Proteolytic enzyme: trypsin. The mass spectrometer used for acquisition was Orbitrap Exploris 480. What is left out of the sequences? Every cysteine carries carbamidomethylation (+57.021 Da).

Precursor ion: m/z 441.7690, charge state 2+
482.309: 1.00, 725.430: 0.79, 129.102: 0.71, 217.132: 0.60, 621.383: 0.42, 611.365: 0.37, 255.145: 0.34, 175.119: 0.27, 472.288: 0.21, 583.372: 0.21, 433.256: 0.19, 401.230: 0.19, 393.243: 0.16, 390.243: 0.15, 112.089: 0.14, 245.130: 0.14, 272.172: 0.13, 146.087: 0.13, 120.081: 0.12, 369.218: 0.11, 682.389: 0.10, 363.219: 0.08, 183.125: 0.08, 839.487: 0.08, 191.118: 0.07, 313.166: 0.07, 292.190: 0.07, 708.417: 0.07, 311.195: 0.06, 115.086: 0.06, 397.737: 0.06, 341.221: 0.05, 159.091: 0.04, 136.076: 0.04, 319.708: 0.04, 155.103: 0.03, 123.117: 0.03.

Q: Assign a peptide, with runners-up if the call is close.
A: [Delta:H(2)C(2)]-AFRPLPR [0.85]

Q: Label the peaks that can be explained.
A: 120.08 immonium F, 175.12 y(1), 217.13 a(2), 245.13 b(2), 255.15 y(2)-NH3, 272.17 y(2), 311.20 y(5)-NH3²⁺, 319.71 y(5)²⁺, 393.24 y(6)²⁺, 401.23 b(3), 433.26 prec-NH3²⁺, 482.31 y(4), 583.37 a(5), 611.37 b(5), 621.38 y(5)-NH3, 708.42 b(6)

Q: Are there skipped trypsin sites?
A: Zero.

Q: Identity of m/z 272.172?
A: For m/z 272.172, the assignment is y(2): the last 2 residues (PR), charge 1+.